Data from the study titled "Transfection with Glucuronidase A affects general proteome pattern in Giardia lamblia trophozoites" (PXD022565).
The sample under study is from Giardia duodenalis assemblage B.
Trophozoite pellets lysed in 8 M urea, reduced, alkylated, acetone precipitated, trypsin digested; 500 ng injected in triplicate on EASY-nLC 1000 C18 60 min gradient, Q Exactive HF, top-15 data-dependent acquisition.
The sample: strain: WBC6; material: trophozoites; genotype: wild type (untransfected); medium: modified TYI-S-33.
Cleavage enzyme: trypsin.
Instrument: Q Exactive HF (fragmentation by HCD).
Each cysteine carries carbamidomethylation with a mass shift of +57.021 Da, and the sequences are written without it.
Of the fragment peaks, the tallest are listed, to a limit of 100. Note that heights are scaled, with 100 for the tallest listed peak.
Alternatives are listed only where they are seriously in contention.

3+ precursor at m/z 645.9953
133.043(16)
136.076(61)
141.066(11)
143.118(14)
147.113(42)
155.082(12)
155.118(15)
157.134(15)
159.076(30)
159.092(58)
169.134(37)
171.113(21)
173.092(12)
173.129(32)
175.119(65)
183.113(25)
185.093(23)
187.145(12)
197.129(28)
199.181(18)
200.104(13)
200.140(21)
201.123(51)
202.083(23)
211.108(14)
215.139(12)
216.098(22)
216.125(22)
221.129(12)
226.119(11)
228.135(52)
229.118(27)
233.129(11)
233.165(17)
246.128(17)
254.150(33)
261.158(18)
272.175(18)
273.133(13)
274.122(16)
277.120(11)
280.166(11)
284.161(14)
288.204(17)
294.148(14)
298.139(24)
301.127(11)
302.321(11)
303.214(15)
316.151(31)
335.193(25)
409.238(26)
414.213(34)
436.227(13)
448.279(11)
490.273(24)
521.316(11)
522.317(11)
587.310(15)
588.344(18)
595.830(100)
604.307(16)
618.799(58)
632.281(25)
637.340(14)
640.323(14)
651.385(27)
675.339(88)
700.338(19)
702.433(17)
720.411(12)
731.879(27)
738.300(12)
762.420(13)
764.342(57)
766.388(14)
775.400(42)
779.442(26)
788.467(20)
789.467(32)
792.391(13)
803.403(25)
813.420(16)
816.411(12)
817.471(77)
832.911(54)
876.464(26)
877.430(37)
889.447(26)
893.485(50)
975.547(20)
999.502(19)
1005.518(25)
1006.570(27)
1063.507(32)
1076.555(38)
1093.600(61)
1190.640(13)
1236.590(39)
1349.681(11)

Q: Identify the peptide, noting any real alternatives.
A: GTLDSLLCAENGKEISTK
Estimated confidence: very high
Competing matches: -

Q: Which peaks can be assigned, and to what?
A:
133.043  imm C(cam)
141.066  b2-H2O
147.113  y1
159.076  b2
159.092  y3-H2O²⁺
216.125  y4-NH3²⁺
254.150  b3-H2O
298.139  internal-LDS-H2O
316.151  internal-LDS
335.193  y3
448.279  y4
587.310  b6
618.799  y11²⁺
640.323  precursor-NH3³⁺
675.339  y12²⁺
731.879  y13²⁺
766.388  y14-H2O²⁺
775.400  y14²⁺
792.391  b15-H2O²⁺
832.911  y15²⁺
876.464  y8
889.447  y16²⁺
1005.518  y9
1076.555  y10
1236.590  y11
1349.681  y12

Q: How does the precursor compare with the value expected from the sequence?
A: That is an error of +1.1 ppm, since the calculated m/z is 645.9946.

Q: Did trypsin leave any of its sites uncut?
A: It contains 1, located after K13.

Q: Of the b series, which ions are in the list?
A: b2 and b6.

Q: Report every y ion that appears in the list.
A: y1, y3, y4, y8, y9, y10, y11, y12, y13, y14, y15 and y16.